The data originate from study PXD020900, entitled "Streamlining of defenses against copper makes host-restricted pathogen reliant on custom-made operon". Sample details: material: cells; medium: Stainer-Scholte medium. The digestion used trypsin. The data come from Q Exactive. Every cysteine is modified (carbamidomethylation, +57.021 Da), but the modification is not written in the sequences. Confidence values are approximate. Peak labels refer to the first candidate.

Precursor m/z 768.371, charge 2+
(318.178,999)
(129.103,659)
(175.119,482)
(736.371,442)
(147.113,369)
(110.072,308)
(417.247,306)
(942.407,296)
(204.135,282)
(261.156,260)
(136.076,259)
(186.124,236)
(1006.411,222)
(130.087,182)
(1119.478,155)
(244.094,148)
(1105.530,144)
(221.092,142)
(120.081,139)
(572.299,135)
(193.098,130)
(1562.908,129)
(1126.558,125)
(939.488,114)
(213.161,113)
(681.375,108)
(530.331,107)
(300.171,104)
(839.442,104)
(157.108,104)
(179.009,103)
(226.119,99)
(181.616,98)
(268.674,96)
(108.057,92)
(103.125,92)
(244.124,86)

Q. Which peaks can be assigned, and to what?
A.
147.113 → y1
204.135 → y2
261.156 → y3
318.178 → y4
417.247 → y5
530.331 → y6
572.299 → b5
1006.411 → b9
129.103 → y1-H2O
130.087 → y1-NH3
186.124 → y2-H2O
942.407 → b9-CH4SO
736.371 → p-CH4SO(2+)

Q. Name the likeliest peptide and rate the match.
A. RGMVQGM[+15.9949]DDIVGGGK (prob. 95%)

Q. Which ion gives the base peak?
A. The peak at m/z 318.178 is the ion y4, which here means the last 4 residues (GGGK), charge 1+.